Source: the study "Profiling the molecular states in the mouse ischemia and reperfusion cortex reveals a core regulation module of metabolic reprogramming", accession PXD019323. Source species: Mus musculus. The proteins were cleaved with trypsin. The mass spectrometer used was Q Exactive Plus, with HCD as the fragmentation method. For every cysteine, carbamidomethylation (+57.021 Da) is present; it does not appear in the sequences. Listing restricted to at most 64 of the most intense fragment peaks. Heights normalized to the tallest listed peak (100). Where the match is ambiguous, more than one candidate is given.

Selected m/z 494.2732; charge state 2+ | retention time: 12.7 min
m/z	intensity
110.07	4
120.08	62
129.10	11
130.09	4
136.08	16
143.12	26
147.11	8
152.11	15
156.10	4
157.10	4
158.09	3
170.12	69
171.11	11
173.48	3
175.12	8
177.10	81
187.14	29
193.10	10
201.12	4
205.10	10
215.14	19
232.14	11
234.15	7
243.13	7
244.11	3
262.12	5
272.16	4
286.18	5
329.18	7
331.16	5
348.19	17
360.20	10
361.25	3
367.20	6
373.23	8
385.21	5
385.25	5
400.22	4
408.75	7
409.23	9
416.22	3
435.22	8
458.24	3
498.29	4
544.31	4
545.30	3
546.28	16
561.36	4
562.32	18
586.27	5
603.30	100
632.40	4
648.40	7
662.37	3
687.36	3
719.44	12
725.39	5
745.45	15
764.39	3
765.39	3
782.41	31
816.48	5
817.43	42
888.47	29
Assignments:
175.12: y1 +R
232.14: y2 +G
360.20: y3 +Q
546.28: y4 +W
603.30: y5 +G
817.43: y6 +K(+86.04)
409.23: y6^2+
888.47: y7 +A
171.11: b2 +VA
385.25: b3 +K(+86.04)
158.09: y1-NH3
586.27: y5-NH3
143.12: a2
458.24: int. K(+86.04)GW
Possible identities:
1) VAK(+86.04)GWQGR, highly likely
Mods: hydroxyisobutyrylation on K3; Chemical formula: C44H70N14O12; Theoretical neutral mass: 986.5298 Da; Precursor mass error: +2.1 ppm; Intensity explained: 32%; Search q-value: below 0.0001; Source protein: Neurocan core protein (Ncan, P55066); Residues: 102-109; Species: Mus musculus